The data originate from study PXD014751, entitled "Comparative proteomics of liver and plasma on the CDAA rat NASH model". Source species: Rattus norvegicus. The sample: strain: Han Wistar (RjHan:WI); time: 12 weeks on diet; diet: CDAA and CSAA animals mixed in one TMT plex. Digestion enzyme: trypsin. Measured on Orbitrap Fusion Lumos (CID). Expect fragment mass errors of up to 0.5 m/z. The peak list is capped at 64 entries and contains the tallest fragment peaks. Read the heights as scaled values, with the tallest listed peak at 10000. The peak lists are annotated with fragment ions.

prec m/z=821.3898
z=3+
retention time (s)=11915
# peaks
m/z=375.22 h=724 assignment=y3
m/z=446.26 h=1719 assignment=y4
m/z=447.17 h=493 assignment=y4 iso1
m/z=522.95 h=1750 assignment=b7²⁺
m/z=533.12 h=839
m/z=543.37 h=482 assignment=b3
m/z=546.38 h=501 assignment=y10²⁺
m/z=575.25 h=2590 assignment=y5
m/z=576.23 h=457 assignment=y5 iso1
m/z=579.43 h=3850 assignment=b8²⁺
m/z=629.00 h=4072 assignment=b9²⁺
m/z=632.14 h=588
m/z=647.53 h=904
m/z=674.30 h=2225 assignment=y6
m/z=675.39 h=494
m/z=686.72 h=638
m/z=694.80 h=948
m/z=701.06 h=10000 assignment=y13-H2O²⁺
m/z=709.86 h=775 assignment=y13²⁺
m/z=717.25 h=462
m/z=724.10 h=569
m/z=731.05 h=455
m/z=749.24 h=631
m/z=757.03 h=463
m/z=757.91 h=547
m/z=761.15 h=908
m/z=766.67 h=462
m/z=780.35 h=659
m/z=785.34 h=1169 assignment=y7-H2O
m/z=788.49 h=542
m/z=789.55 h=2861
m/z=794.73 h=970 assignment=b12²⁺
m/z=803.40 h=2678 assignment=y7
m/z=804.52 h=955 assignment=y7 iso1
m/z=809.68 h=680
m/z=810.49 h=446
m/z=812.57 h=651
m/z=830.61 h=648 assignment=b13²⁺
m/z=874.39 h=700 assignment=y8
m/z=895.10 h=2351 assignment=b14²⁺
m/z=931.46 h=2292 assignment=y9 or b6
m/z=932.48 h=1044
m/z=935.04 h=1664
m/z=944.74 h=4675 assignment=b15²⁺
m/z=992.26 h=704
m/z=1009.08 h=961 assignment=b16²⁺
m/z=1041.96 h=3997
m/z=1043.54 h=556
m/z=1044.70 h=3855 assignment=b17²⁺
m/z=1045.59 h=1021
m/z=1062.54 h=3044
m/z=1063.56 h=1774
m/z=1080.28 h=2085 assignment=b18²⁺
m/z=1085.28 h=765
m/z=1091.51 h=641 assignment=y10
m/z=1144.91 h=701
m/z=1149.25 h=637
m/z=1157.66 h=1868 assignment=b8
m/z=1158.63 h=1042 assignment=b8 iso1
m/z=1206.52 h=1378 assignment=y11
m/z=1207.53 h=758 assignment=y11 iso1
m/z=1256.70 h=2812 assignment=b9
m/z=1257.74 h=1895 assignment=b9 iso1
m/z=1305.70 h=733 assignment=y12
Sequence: (+229.16)-SPEC(+57.02)LDLLVDC(+57.02)GAEVEAAER, 90%
Mods: a TMT 6/10/11-plex tag on the N-terminus, carbamidomethylation on C4 and carbamidomethylation on C11; Molecular formula: C99[13C]4H169N26[15N]O38S2; Explained intensity: 68%; Stretches of unproven order: S1-E3, C4-L7, C11-G12, E19-R20